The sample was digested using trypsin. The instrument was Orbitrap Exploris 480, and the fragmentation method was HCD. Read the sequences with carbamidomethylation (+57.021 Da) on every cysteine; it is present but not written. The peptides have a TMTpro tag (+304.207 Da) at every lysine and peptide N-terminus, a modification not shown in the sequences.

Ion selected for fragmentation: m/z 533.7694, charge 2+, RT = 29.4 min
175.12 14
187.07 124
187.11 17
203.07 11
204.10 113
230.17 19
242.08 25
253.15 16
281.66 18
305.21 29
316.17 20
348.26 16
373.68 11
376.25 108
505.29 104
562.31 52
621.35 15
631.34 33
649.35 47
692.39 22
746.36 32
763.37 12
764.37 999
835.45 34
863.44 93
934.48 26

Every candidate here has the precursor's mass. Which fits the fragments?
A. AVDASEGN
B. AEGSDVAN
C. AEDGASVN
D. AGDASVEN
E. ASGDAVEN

B
In terms of matched b and y ions, the counts are 2 for A, 8 for B, 3 for C, 2 for D and 2 for E.

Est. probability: 99%
Annotated peaks:
764.37	b(5)
187.07	y(2)-NH3
204.10	y(2)
376.25	b(1)
505.29	b(2)
863.44	b(6)
562.31	b(3)
649.35	b(4)
835.45	a(6)
631.34	b(4)-H2O
746.36	b(5)-H2O
305.21	tag ion
934.48	b(7)
348.26	a(1)
621.35	a(4)
203.07	internal-SD